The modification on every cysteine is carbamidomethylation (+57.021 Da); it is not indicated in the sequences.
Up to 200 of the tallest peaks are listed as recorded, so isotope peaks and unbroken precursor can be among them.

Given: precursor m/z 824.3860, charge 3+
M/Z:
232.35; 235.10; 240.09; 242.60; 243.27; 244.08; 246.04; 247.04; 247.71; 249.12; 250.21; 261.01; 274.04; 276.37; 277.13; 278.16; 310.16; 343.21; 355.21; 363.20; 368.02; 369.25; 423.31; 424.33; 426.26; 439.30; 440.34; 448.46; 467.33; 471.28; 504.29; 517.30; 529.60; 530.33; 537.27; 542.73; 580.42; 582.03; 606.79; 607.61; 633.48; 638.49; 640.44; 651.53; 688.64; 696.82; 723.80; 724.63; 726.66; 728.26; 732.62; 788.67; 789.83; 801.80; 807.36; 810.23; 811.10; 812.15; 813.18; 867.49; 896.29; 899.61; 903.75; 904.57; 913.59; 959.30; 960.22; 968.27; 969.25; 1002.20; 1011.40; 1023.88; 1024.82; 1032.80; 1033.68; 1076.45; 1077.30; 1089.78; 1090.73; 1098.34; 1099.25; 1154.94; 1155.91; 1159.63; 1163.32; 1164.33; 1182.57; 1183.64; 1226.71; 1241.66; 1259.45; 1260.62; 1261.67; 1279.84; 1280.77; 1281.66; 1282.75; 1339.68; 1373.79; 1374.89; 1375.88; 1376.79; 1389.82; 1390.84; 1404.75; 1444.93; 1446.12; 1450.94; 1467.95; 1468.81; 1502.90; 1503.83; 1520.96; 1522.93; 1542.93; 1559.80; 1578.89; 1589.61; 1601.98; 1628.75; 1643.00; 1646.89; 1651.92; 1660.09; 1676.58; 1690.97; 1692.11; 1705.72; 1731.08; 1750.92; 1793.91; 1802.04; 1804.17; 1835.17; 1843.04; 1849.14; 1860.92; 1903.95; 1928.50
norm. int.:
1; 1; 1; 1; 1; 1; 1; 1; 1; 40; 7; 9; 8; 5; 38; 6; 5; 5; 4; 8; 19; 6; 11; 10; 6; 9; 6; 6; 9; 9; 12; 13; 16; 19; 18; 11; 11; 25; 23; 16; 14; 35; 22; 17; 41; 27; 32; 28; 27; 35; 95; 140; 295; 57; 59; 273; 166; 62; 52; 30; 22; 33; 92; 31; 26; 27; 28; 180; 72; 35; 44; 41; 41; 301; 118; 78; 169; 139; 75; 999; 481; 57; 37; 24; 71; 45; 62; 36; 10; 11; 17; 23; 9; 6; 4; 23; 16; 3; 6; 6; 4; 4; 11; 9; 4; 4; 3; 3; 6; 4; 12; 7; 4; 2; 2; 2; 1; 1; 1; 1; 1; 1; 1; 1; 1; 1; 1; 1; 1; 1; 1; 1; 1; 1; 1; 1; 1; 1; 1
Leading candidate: YLMEEDEDAYKK[Carbamyl]QFSQYIK
Probability: 60%
Next best: YLMEEDEDAYK[Carbamyl]KQFSQYIK (30%)
Observed mass: 2470.136 Da
Peak labels (top candidate): 249.12: a2, 277.13: b2, 606.79: y9 2+, 638.49: y5, 723.80: y11 2+, 732.62: y17 3+, 903.75: y14 2+, 913.59: y7, 968.27: y15 2+, 1032.80: y16 2+, 1098.34: y17 2+, 1163.32: b18 2+

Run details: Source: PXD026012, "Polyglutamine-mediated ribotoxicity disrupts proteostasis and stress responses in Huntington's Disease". The study's record names Homo sapiens and Mus musculus. Recorded for this sample: method: CID, ion trap MS/MS peak list (MaxQuant). Protein cleavage by trypsin. MS2 resolution: low (0.5 m/z tolerance).